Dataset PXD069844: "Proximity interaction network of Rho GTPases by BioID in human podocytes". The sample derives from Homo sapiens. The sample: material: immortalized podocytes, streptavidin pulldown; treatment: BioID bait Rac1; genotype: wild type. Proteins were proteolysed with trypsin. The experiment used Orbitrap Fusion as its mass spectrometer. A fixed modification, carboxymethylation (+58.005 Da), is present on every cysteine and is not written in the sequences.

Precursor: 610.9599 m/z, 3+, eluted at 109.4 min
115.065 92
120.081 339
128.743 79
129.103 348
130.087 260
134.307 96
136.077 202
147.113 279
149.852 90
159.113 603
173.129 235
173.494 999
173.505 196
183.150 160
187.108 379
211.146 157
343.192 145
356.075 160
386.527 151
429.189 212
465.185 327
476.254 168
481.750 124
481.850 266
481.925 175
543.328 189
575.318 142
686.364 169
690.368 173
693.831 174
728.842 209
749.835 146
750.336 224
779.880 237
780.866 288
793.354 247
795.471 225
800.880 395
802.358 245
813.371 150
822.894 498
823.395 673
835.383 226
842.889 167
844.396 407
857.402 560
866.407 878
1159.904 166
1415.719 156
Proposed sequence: VSSTATTQDVIETLAEK + a calcium ion in place of two protons (+37.947 Da) (site open) [40%]
Precursor neutral mass: 1829.858 Da
Peaks accounted for: 147.113 -> y1, 690.368 -> y6, 728.842 -> y13(2+), 822.894 -> y15(2+), 866.407 -> y16(2+), 187.108 -> b2, 129.103 -> y1-H2O, 130.087 -> y1-NH3, 857.402 -> y16-H2O(2+), 159.113 -> a2, 823.395 -> y15(2+) iso1